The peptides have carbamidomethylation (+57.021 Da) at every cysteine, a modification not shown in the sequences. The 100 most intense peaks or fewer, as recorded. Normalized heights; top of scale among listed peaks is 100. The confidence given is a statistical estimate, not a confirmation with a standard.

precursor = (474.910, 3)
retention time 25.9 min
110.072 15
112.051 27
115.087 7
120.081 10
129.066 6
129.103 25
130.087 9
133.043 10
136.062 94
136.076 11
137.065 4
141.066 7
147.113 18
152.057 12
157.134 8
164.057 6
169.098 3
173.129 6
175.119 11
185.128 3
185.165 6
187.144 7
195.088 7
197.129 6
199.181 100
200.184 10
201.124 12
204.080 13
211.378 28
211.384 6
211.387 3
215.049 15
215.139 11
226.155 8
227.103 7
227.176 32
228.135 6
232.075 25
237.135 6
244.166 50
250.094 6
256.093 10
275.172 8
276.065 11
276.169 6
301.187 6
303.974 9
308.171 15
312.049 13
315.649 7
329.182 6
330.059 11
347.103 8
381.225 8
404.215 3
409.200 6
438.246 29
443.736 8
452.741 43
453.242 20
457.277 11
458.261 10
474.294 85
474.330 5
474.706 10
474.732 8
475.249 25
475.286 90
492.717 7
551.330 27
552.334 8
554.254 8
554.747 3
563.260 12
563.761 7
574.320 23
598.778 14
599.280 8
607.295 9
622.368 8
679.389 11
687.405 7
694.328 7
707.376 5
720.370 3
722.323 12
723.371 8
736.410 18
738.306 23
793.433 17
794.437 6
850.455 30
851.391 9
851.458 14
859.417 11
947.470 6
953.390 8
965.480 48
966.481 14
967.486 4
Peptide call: IIACDGGGGALGHPK
How sure: 0.99
PTMs: only the fixed ones
Monoisotopic mass: 1421.7085 Da
Bonds covered: 13 of 14
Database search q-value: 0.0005
Taxon: Mus musculus
Explained peaks:
| m/z | ion |
|---|---|
| 199.181 | a2 |
| 244.166 | y2 |
| 965.480 | y11 |
| 227.176 | b2 |
| 850.455 | y10 |
| 438.246 | y4 |
| 551.330 | y5 |
| 129.103 | y1-18 |
| 147.113 | y1 |
| 736.410 | y8 |
| 793.433 | y9 |
| 110.072 | immonium H |
| 308.171 | int. LGH |
| 598.778 | y13(2+) |
| 966.481 | y11 iso1 |
| 851.458 | y10 iso1 |
| 563.260 | y12(2+) |
| 679.389 | y7 |
| 133.043 | immonium C(cam) |
| 200.184 | a2 iso1 |
| 130.087 | y1-17 |
| 347.103 | int. ACD |
| 226.155 | y2-18 |
| 552.334 | y5 iso1 |
| 599.280 | y13(2+) iso1 |
| 554.254 | y12-18(2+) |
| 622.368 | y6 |
| 381.225 | y3 |
| 563.761 | y12(2+) iso1 |
| 276.169 | y5(2+) |
| 947.470 | y11-18 |
| 794.437 | y9 iso1 |
| 967.486 | y11 iso2 |
| 554.747 | y12-17(2+) |

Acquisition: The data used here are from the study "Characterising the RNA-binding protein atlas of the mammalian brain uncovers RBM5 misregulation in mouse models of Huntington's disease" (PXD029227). Species of origin: Mus musculus. Conditions of this sample: material: brain hemisphere dissociated cells; genotype: wild type (R6/2 littermate); treatment: UV cross-linked (254 nm); extract: oligo(dT) pull-down of RNA-bound peptides; method: Q Exactive HF, C18 nanoLC, DDA. Enzyme: trypsin. Fragmentation technique: HCD.